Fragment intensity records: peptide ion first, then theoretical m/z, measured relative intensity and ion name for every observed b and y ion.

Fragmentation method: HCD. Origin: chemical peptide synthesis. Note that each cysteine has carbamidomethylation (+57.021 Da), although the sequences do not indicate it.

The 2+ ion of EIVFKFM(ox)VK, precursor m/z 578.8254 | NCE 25
147.11 / 0.115 y1
243.13 / 0.734 b2
246.18 / 0.054 y2
334.69 / 0.007 y5 2+
342.20 / 0.266 b3
393.22 / 0.053 y3
408.23 / 0.131 y6 2+
456.24 / 0.007 b7 2+
457.76 / 1.000 y7 2+
489.27 / 0.057 b4
514.30 / 0.250 y8 2+
540.29 / 0.364 y4
617.37 / 0.021 b5
668.38 / 0.350 y5
764.43 / 0.019 b6
815.45 / 0.727 y6
911.47 / 0.040 b7
914.52 / 0.663 y7
1010.54 / 0.058 b8

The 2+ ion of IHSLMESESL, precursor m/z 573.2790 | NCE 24
132.10 / 1.000 y1
219.13 / 0.975 y2
251.15 / 0.060 b2
338.18 / 0.041 b3
435.21 / 0.062 y4
451.27 / 0.047 b4
464.22 / 0.181 b8 2+
507.73 / 0.402 b9 2+
582.31 / 0.213 b5
711.35 / 0.429 b6
798.38 / 0.187 b7
927.42 / 0.817 b8
1014.46 / 0.733 b9

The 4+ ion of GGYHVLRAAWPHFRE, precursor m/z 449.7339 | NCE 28
115.05 / 0.055 b2
148.06 / 0.132 y1
226.12 / 0.017 y3 2+
294.65 / 0.028 y4 2+
304.16 / 0.019 y2
343.17 / 0.170 y5 2+
390.54 / 0.032 y9 3+
392.22 / 0.032 b7 2+
415.17 / 0.045 b4
427.74 / 0.037 b8 2+
428.23 / 0.133 y10 3+
436.21 / 0.023 y6 2+
451.23 / 0.403 y3
461.25 / 0.356 y11 3+
463.25 / 0.132 b9 2+
506.94 / 1.000 y12 3+
556.29 / 0.192 b10 2+
561.30 / 0.243 y13 3+
580.30 / 0.065 y14 3+
588.29 / 0.182 y4
604.82 / 0.040 b11 2+
641.84 / 0.098 y10 2+
685.34 / 0.111 y5
691.38 / 0.129 y11 2+
759.91 / 0.024 y12 2+
925.50 / 0.040 b9

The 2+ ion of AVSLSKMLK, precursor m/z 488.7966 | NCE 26
147.11 / 0.100 y1
171.11 / 0.263 b2
258.14 / 0.074 b3
260.20 / 0.027 y2
360.23 / 0.014 y6 2+
371.23 / 0.007 b4
391.24 / 0.020 y3
403.74 / 0.408 y7 2+
453.28 / 0.137 y8 2+
458.26 / 0.018 b5
519.33 / 0.025 y4
586.36 / 0.006 b6
606.36 / 0.183 y5
717.40 / 0.042 b7
719.45 / 0.117 y6
806.48 / 1.000 y7
830.48 / 0.062 b8
905.55 / 0.016 y8